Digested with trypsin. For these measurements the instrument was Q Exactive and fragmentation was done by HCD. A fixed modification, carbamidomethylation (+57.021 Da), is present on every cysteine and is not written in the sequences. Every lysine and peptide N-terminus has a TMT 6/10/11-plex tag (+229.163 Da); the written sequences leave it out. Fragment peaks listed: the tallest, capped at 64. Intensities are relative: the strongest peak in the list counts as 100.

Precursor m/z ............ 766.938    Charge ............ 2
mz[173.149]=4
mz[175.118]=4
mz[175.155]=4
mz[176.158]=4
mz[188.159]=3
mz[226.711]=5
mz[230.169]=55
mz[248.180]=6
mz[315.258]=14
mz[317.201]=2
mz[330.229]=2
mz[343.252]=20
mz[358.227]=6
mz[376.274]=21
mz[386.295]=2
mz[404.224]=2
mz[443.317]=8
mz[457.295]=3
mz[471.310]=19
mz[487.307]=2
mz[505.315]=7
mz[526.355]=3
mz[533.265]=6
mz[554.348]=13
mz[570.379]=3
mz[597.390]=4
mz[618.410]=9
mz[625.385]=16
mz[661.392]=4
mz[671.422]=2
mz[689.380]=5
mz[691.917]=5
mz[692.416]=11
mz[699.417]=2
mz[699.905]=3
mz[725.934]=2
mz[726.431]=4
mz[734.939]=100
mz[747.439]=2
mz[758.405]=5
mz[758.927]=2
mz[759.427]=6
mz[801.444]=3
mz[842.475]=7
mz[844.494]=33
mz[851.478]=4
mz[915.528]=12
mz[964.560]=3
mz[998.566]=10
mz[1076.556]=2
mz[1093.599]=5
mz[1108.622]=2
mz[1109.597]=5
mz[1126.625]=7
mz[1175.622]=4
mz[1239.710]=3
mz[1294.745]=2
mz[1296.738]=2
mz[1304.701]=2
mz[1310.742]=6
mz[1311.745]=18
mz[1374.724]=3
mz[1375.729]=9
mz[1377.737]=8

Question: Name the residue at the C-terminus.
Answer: Lysine, symbol K.

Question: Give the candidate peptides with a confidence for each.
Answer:
#1 LQM(+15.99)APELEK	99%

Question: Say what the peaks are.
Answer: 230.169 [tag ion]; 315.258 [a1]; 343.252 [b1]; 376.274 [y1]; 443.317 [a2]; 471.310 [b2]; 487.307 [y2-18]; 505.315 [y2]; 554.348 [b3-64]; 625.385 [b4-64]; 661.392 [a4]; 689.380 [b4]; 734.939 [parent-64^2]; 747.439 [y4]; 844.494 [y5]; 851.478 [b6-64]; 915.528 [y6]; 964.560 [b7-64]; 998.566 [y7-64]; 1093.599 [b8-64]; 1126.625 [y8-64]